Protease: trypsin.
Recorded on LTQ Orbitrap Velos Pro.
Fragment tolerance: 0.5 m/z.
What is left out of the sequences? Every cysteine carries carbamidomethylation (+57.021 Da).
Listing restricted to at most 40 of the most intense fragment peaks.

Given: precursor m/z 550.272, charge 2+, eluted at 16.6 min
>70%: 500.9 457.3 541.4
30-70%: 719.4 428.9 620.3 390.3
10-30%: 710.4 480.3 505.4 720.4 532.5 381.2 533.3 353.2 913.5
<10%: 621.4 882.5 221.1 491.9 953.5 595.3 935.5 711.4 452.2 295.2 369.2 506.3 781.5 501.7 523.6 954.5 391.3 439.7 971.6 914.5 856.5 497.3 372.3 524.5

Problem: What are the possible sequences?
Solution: VSGHVDDATAK [high]

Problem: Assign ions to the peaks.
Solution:
y4 390.3
y5 505.4
y6 620.3
y7 719.4
y8 856.5
y8 2+ 428.9
y9 913.5
y9 2+ 457.3
y10 2+ 500.9
b4 381.2
b5 480.3
b6 595.3
b7 710.4
b8 781.5
b9 882.5
b10 953.5
y4-H2O 372.3
y10-H2O 2+ 491.9
b10-H2O 935.5
a4 353.2
a5 452.2
precursor-H2O 2+ 541.4
y4 iso1 391.3
y5 iso1 506.3
y6 iso1 621.4
b7 iso1 711.4
y7 iso1 720.4
y9 iso1 914.5
b10 iso1 954.5

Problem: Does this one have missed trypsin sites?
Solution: Zero.

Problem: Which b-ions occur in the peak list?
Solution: b4, b5, b6, b7, b8, b9 and b10.